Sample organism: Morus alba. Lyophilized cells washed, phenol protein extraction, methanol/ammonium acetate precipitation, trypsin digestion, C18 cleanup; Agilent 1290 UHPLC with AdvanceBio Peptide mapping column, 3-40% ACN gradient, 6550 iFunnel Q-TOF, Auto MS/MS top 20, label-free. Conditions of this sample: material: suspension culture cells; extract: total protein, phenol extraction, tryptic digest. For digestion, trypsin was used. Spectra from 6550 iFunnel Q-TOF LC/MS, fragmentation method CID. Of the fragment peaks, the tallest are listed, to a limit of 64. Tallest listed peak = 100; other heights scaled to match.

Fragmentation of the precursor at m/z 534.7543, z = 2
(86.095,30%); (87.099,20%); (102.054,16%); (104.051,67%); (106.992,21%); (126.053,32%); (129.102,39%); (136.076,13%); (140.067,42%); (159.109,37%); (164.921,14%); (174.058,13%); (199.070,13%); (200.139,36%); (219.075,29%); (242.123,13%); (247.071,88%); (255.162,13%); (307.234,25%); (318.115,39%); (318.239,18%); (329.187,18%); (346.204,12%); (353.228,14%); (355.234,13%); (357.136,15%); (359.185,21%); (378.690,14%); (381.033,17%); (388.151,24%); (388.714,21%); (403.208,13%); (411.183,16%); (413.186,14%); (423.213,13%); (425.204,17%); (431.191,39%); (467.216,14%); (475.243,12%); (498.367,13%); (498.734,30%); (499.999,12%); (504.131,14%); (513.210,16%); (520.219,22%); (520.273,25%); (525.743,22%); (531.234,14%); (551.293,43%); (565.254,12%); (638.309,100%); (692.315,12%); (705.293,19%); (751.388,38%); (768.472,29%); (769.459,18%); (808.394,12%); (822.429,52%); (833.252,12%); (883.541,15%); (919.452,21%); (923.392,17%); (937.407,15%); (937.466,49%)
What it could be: {"MDALYEQAK": "secure"}
PTMs: none | Molecular formula: C46H73N11O16S | Calculated monoisotopic mass: 1067.4957 Da | Mass error: -1.6 ppm | Cleavages seen: 6 of 8 | Measured neutral mass: 1067.494 Da | Residues whose order the peaks leave open: Q7-K9
Fragment matches:
638.309 → y5
247.071 → b2
104.051 → imm(M)
822.429 → y7
937.466 → y8
431.191 → b4
318.115 → b3
129.102 → y1-H2O
751.388 → y6
200.139 → y2-H2O
86.095 → imm(L/I)
219.075 → a2
525.743 → precursor-H2O(2+)
919.452 → y8-H2O
705.293 → b6-H2O
329.187 → y3-NH3
102.054 → imm(E)
413.186 → b4-H2O
403.208 → y7-NH3(2+)
136.076 → imm(Y)
475.243 → y4
346.204 → y3